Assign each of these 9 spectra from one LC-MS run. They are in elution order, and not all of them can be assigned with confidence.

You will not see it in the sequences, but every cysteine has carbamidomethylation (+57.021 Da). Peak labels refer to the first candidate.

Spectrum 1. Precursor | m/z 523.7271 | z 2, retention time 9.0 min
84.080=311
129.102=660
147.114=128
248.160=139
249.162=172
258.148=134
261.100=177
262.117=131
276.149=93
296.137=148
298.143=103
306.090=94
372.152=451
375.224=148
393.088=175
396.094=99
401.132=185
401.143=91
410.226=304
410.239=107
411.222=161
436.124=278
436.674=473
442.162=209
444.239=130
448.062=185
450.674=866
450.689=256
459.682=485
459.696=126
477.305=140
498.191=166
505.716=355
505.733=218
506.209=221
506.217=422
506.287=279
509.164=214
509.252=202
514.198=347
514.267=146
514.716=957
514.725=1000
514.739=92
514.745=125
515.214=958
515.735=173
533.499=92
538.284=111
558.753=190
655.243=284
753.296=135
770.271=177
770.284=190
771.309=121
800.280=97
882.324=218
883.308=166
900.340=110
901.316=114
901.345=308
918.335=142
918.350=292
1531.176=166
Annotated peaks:
ion	m/z
y1	147.114
y3	375.224
y4	538.284
y7++	459.696
b4	509.164
b6	771.309
b7	900.340
y1-H2O	129.102
y2-H2O	258.148
y7-NH3	901.345
y7-H2O++	450.689
b6-H2O	753.296
b7-H2O	882.324
b7-NH3	883.308
p-H2O++	514.725
p-NH3++	515.214
imm. K-NH3	84.080
Assignment: QINDYVEK with a calcium ion in place of two protons (+37.947 Da); the site is not settled
Estimated confidence: 0.90
Alternatives: none in contention

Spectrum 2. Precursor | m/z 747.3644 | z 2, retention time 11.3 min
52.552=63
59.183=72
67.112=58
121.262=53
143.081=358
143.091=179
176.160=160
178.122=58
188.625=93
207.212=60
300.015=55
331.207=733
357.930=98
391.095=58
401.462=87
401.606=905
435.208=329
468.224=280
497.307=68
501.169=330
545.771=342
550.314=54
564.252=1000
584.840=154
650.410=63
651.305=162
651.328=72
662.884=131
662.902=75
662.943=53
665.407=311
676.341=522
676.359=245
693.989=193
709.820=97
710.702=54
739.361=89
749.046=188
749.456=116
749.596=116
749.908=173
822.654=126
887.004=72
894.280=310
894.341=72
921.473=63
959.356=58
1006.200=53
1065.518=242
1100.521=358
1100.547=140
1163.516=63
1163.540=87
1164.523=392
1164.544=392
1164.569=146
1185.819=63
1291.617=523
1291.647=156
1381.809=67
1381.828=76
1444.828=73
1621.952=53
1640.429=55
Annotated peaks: none
Assignment: unidentified

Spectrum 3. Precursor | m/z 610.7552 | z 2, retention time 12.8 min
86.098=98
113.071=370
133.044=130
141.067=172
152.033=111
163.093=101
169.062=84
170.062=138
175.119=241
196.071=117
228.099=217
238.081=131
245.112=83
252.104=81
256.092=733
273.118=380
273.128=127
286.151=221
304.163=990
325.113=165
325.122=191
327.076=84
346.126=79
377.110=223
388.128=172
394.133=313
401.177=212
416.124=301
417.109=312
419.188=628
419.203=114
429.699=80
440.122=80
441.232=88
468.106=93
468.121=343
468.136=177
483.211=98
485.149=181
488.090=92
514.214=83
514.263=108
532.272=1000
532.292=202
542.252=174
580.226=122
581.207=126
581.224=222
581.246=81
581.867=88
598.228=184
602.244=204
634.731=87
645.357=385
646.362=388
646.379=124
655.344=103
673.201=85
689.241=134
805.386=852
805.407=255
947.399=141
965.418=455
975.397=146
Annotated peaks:
ion	m/z
y1	175.119
y2	304.163
y3	419.188
y4	532.272
y5	645.357
y6	805.386
y7	965.418
y7++	483.211
b2	256.092
b3	416.124
b5	689.241
y2-H2O	286.151
y3-H2O	401.177
y4-H2O	514.263
y7-H2O	947.399
b2-H2O	238.081
a2	228.099
a3	388.128
p-NH3++	602.244
imm. L/I	86.098
imm. C(cam)	133.044
Assignment: (+26)-DNCCILDER
Estimated confidence: 0.90
Alternatives: none in contention
Theoretical neutral mass: 1219.4962 Da; Bond coverage: 7 of 8

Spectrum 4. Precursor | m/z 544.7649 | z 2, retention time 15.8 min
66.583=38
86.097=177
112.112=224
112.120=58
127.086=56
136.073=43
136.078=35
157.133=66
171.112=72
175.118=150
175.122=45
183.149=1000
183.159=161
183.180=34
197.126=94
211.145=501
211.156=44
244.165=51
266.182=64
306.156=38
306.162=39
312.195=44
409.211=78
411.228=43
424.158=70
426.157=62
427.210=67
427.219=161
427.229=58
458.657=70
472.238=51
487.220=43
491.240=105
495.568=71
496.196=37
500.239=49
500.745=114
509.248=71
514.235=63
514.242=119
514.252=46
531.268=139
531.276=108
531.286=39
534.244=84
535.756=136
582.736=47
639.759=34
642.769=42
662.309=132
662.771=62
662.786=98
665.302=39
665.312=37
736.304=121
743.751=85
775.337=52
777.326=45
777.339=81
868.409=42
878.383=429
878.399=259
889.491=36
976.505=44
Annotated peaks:
ion	m/z
y1	175.118
y2	306.162
y4	531.268
y5	662.309
y6	777.339
y7	878.383
b2	211.145
b3	312.195
b4	427.219
y4-NH3	514.242
b4-H2O	409.211
a2	183.149
p-H2O++	535.756
imm. L/I	86.097
Assignment: (+26)-ALTDMPQMR
Estimated confidence: 0.75
Alternatives: none in contention

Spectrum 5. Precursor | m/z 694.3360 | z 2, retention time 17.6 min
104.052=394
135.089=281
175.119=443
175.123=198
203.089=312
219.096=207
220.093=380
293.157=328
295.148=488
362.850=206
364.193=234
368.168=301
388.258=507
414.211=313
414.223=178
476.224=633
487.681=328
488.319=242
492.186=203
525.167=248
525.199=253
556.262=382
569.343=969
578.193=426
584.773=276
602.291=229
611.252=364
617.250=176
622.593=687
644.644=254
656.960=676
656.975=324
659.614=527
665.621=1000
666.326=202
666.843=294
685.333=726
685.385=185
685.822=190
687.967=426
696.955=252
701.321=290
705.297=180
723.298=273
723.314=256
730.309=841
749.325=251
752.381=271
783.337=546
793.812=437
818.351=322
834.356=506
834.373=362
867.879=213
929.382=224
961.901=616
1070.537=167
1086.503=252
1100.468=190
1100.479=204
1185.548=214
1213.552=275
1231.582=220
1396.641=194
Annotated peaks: none
Assignment: no confident match

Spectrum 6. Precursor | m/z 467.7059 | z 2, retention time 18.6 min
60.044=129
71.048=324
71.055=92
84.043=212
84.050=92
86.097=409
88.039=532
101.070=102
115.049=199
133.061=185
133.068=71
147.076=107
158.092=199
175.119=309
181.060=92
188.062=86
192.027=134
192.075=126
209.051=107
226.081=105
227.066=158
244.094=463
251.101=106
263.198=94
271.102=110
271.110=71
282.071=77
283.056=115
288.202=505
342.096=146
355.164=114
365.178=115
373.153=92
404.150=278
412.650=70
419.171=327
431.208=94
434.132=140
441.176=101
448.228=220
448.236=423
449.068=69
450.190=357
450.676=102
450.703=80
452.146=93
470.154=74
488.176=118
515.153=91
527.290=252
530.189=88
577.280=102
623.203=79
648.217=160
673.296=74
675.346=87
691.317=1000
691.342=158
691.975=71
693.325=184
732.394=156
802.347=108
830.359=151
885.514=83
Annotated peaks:
ion	m/z
y1	175.119
y2	288.202
y3	448.236
y5	691.317
b2	244.094
y1-NH3	158.092
y3-NH3	431.208
y5-H2O	673.296
y6-NH3	802.347
b2-H2O	226.081
b2-NH3	227.066
b3-NH3	342.096
b4-NH3	470.154
a1	88.039
imm. Q-NH3	84.043
imm. L/I	86.097
imm. Q	101.070
Assignment: DQDQCIR
Estimated confidence: 0.90
Alternatives: none in contention
Theoretical neutral mass: 933.3974 Da; Bond coverage: 4 of 6; Cleavage: one end was not made by the enzyme

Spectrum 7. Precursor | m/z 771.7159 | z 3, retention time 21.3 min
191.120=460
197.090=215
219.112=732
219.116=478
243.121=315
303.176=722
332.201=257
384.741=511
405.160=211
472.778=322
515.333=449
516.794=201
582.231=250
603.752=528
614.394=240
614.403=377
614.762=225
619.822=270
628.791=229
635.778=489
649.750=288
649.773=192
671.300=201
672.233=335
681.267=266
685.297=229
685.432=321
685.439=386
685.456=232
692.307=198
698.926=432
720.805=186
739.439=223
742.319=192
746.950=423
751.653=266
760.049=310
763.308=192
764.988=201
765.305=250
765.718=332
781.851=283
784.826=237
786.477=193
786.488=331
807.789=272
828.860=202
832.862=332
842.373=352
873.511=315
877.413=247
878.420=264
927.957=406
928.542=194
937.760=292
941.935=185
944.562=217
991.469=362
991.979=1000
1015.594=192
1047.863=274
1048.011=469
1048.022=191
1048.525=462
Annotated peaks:
ion	m/z
y3	303.176
y5	515.333
y6	614.394
y7	685.432
y8	786.488
y9	873.511
y10	944.562
y10++	472.778
y11	1015.594
y18++	877.413
y20++	991.469
y21++	1048.022
b2	219.112
b3	332.201
y8-H2O++	384.741
a2	191.120
p-H2O+++	765.718
y21++ isotope	1048.525
Assignment: AFLEVNEEGSEAAASTAVVIAGR + a sodium ion in place of a proton (+21.982 Da) (site open)
Estimated confidence: 0.90
Alternatives: none in contention

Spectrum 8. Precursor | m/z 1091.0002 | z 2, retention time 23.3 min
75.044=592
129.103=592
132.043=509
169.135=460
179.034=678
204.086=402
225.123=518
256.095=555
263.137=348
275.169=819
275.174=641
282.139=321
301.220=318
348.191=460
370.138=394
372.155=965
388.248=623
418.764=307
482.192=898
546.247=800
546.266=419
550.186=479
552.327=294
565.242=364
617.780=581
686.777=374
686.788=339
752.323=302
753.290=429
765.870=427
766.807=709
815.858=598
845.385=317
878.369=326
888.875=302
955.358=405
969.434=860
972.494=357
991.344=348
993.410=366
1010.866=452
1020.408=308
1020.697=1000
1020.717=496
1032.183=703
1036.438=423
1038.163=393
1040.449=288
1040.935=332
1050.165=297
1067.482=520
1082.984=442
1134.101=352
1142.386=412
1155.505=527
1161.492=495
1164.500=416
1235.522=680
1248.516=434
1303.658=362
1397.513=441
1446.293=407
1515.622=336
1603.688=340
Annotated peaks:
ion	m/z
y3	275.174
y4	388.248
b7	753.290
b9	955.358
y1-H2O	129.103
b5-NH3	550.186
Assignment: IMNGEADAMSLDGGFVYIAGK with a sodium ion in place of a proton (+21.982 Da); the site is not settled
Estimated confidence: 0.40
Alternatives: none in contention

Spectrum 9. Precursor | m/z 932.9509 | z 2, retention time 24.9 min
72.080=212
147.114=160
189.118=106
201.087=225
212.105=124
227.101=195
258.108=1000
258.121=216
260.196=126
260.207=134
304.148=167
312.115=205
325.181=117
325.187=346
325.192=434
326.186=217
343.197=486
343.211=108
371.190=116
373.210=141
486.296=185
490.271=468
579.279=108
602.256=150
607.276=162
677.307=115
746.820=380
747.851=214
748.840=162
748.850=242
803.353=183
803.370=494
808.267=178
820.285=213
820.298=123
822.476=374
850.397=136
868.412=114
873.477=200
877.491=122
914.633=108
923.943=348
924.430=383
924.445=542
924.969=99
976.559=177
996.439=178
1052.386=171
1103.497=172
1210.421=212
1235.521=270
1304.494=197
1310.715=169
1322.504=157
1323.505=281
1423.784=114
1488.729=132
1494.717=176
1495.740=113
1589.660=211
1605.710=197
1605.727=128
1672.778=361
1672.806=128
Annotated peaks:
ion	m/z
y1	147.114
y2	260.196
y12	1494.717
y12++	747.851
b2	201.087
b3	258.108
b4	371.190
b11	1322.504
b14	1605.710
b6-H2O	579.279
b11-H2O	1304.494
a4	343.197
p-H2O++	923.943
p-NH3++	924.445
imm. V	72.080
Assignment: EAGIPEFYDYDVALIK with a sodium ion in place of a proton (+21.982 Da) (unlocalised)
Estimated confidence: 0.25
Alternatives: none in contention

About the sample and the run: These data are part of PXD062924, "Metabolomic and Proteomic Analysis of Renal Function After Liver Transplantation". The biological source of the sample is Homo sapiens. Serum from liver transplant recipients with normal or impaired kidney function after transplantation, plus one patient whose kidney function recovered, was profiled by untargeted metabolomics and proteomics at 2 and 5 weeks post-transplant. The runs deposited here are repeated iterative MS/MS acquisitions of a pooled, albumin and immunoglobulin depleted serum digest used for peptide identification. Recorded for this sample: run type: pooled QC; method: iterative MS/MS, 8 µl injection, HSA/immunoglobulin depleted. Enzymatic digestion was performed using trypsin. Ions fragmented via CID.